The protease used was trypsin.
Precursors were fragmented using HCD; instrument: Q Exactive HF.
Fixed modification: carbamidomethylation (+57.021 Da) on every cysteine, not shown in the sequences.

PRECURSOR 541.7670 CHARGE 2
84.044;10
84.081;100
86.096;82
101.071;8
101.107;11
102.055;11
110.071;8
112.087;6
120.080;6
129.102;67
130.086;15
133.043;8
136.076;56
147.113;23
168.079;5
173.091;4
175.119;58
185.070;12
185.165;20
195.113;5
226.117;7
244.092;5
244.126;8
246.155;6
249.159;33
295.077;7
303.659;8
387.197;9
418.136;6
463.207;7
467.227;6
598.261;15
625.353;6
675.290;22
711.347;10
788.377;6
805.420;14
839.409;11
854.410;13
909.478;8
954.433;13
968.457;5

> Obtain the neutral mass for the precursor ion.
Evaluating 2 × (m/z − 1.00728) gives 1081.519 Da.

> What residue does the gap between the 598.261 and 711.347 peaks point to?
Delta = 113.086; match: leucine or isoleucine (L/I) (residue mass 113.084).

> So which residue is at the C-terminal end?
Arginine (R)

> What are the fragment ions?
[(84.044, "E-H2O immonium"), (84.081, "K-NH3 immonium"), (86.096, "L/I immonium"), (101.071, "Q immonium"), (101.107, "a1"), (102.055, "E immonium"), (112.087, "R-NH3 immonium"), (136.076, "Y immonium"), (175.119, "y1"), (226.117, "b2-H2O"), (244.126, "b2"), (467.227, "y3"), (598.261, "y4"), (711.347, "y5"), (839.409, "y6"), (954.433, "y7")]

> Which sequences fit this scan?
KDQIMYER
Certainty: 99%

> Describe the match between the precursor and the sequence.
Error in ppm: -2.9 (calculated m/z 541.7686).

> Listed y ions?
y1, y3, y4, y5, y6 and y7.

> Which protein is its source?
Nuclear valosin-containing protein-like (NVL, O15381, Homo sapiens), residues 842 to 849.